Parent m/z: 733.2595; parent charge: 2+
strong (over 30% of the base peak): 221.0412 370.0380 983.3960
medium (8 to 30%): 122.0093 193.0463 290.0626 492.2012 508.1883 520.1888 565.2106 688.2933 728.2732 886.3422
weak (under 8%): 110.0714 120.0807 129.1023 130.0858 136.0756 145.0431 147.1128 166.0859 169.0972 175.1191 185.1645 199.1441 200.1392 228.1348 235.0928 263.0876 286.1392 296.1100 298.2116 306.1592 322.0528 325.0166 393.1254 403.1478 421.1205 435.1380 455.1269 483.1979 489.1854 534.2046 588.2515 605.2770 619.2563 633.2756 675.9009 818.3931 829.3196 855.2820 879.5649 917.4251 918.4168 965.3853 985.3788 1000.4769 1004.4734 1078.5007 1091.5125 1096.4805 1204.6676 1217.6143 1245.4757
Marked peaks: 147.1128 (y1), 296.1100 (y2), 508.1883 (y4), 565.2106 (y5), 728.2732 (y6), 829.3196 (y7), 886.3422 (y8), 983.3960 (y9), 492.2012 (y9++), 1096.4805 (y10), 1245.4757 (y11), 221.0412 (b2), 370.0380 (b3), 129.1023 (y1-H2O), 130.0858 (y1-NH3), 393.1254 (y3-H2O), 965.3853 (y9-H2O), 483.1979 (y9-H2O++), 193.0463 (a2), 235.0928 (int C(+45.99)L-CO), 263.0876 (int C(+45.99)L), 136.0756 (Y immonium)
Putative peptide: AC(+45.99)C(+45.99)LPGTYGPDC(+45.99)K (99%)
Mods: methylthio (MMTS) blocking on C2, methylthio (MMTS) blocking on C3 and methylthio (MMTS) blocking on C12 | Molecular formula: C58H92N14O18S6 | Theoretical neutral mass: 1464.5038 Da | Precursor mass error: +0.4 ppm | Explained intensity: 64% | Cleavages seen: 10 of 12 | Protein match: Protein disulfide isomerase Creld2 (Creld2, Q4G063) | Location: 123-135 | Species: Rattus norvegicus | Neutral mass: 1464.504 Da

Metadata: Sample origin: Rattus norvegicus. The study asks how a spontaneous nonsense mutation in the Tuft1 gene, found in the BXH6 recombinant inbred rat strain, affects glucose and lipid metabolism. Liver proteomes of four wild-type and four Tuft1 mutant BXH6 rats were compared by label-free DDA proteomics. Sample conditions: strain: BXH6 recombinant inbred; material: liver; genotype: wild type. Proteins were subjected to digestion with trypsin. Instrument and fragmentation method: Orbitrap Exploris 480, HCD.